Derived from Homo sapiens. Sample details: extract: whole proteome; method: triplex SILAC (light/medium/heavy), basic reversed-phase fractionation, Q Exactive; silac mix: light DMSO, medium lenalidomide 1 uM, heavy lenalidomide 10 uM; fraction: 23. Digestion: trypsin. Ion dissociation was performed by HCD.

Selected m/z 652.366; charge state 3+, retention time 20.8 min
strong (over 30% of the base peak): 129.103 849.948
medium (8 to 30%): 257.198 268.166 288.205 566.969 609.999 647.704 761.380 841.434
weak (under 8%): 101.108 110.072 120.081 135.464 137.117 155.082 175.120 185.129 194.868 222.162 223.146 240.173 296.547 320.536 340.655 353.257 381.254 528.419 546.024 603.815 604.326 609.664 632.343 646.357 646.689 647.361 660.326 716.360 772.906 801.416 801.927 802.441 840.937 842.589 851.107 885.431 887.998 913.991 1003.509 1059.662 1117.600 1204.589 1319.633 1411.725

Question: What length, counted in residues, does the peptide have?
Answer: 17 residues.

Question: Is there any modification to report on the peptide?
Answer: No, there is none to report.

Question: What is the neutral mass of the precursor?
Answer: Neutral mass: 1954.076 Da; formula: (m/z − 1.00728) × 3.

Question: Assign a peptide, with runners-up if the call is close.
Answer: KKPGLLNSNNKEQSELR
P(correct): 99%
Close rivals: n/a

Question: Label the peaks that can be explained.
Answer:
849.95: y15++
129.10: b2++
257.20: b2
841.43: y15-NH3++
761.38: y6
288.21: y2
610.00: y16+++ M+1
566.97: y15+++
268.17: internal PGL
609.66: y16+++
240.17: b2-NH3
175.12: y1
632.34: y5
801.42: y14++
646.69: prec-NH3+++
101.11: a1
1204.59: y10
913.99: y16++
155.08: internal PG
716.36: y12++
772.91: y13++
840.94: y15-H2O++
646.36: prec-H2O+++
1003.51: y8